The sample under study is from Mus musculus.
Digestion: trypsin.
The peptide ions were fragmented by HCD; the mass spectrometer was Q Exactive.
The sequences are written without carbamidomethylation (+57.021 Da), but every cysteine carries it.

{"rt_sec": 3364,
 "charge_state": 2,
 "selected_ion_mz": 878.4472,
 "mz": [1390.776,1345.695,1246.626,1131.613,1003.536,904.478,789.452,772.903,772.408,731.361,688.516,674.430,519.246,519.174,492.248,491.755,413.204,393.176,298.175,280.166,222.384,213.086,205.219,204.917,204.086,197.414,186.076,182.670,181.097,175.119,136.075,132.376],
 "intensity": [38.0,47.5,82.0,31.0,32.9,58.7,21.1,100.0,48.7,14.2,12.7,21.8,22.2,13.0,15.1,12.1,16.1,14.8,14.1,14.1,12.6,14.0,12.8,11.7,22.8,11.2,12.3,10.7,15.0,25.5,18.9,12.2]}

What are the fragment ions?
175.119 -> y1 +R, 674.430 -> y6, 789.452 -> y7 +D, 904.478 -> y8 +D, 1003.536 -> y9 +V, 1131.613 -> y10 +Q, 1246.626 -> y11 +D, 1345.695 -> y12 +V, 772.408 -> y14^2 +PT, 213.086 -> b2 +PD, 393.176 -> b4-18, 492.248 -> b5-18, 280.166 -> internal-PTV-18, 298.175 -> internal-PTV, 413.204 -> internal-DPTV

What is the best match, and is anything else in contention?
PDPTVDQVDDTSIVVR
Confidence: 0.99
Runners-up: none found

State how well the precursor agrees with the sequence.
m/z calculated: 878.4416. Resulting error: +6.4 ppm.

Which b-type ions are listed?
b2.

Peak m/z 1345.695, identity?
mz=1345.695; ion=y12; description=the last 12 residues (VDQVDDTSIVVR), charge 1+